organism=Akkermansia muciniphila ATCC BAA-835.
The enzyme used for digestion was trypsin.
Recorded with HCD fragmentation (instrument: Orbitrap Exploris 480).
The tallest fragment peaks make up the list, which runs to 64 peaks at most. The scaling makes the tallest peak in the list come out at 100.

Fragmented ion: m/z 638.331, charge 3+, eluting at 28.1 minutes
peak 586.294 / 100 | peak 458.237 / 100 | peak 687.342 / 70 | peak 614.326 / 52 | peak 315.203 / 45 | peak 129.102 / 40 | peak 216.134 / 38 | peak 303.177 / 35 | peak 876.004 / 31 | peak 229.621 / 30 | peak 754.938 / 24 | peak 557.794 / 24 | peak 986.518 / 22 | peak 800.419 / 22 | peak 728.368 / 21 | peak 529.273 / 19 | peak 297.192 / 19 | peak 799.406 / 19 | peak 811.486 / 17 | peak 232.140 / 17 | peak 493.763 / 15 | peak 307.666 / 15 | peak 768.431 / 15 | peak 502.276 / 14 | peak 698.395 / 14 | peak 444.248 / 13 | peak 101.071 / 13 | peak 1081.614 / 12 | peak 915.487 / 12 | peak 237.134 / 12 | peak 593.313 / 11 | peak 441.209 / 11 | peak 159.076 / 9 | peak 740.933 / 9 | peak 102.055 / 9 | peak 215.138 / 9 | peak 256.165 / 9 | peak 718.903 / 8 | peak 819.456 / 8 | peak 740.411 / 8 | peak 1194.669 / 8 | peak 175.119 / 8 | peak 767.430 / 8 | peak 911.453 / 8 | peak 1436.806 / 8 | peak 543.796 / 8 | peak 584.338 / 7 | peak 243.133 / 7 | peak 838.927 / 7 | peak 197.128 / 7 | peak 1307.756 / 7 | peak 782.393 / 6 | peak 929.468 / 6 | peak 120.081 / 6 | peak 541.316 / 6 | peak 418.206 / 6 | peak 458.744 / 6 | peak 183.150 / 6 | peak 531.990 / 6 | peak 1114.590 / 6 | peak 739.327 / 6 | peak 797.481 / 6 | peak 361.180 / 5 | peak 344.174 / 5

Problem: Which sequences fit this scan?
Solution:
  VHIRDFFAQANPVDQR (prob. 99%)

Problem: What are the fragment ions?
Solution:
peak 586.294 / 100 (n/a) | peak 458.237 / 100 (n/a) | peak 687.342 / 70 (n/a) | peak 614.326 / 52 (y5) | peak 315.203 / 45 (n/a) | peak 129.102 / 40 (n/a) | peak 216.134 / 38 (n/a) | peak 303.177 / 35 (y2) | peak 876.004 / 31 (n/a) | peak 229.621 / 30 (n/a) | peak 754.938 / 24 (n/a) | peak 557.794 / 24 (b9++) | peak 986.518 / 22 (b8) | peak 800.419 / 22 (n/a) | peak 728.368 / 21 (y6) | peak 529.273 / 19 (n/a) | peak 297.192 / 19 (n/a) | peak 799.406 / 19 (y7) | peak 811.486 / 17 (n/a) | peak 232.140 / 17 (n/a) | peak 493.763 / 15 (b8++) | peak 307.666 / 15 (y5++) | peak 768.431 / 15 (n/a) | peak 502.276 / 14 (n/a) | peak 698.395 / 14 (n/a) | peak 444.248 / 13 (n/a) | peak 101.071 / 13 (immonium Q) | peak 1081.614 / 12 (n/a) | peak 915.487 / 12 (b7) | peak 237.134 / 12 (b2) | peak 593.313 / 11 (b10++) | peak 441.209 / 11 (n/a) | peak 159.076 / 9 (n/a) | peak 740.933 / 9 (n/a) | peak 102.055 / 9 (n/a) | peak 215.138 / 9 (n/a) | peak 256.165 / 9 (n/a) | peak 718.903 / 8 (n/a) | peak 819.456 / 8 (n/a) | peak 740.411 / 8 (n/a) | peak 1194.669 / 8 (n/a) | peak 175.119 / 8 (y1) | peak 767.430 / 8 (n/a) | peak 911.453 / 8 (n/a) | peak 1436.806 / 8 (n/a) | peak 543.796 / 8 (n/a) | peak 584.338 / 7 (n/a) | peak 243.133 / 7 (n/a) | peak 838.927 / 7 (y14++) | peak 197.128 / 7 (n/a) | peak 1307.756 / 7 (n/a) | peak 782.393 / 6 (y13++) | peak 929.468 / 6 (n/a) | peak 120.081 / 6 (immonium F) | peak 541.316 / 6 (n/a) | peak 418.206 / 6 (y3) | peak 458.744 / 6 (n/a) | peak 183.150 / 6 (n/a) | peak 531.990 / 6 (n/a) | peak 1114.590 / 6 (n/a) | peak 739.327 / 6 (n/a) | peak 797.481 / 6 (n/a) | peak 361.180 / 5 (n/a) | peak 344.174 / 5 (n/a)
Probably co-isolated: SKVPLKDELAKGEIIELTGAPEGR, charge 4, m/z 638.36; its peaks: b2 216.134, y2 232.140, b3 315.203, y3 361.180, y4 458.237, y5 529.273, y6 586.294, y7 687.342, y9 929.468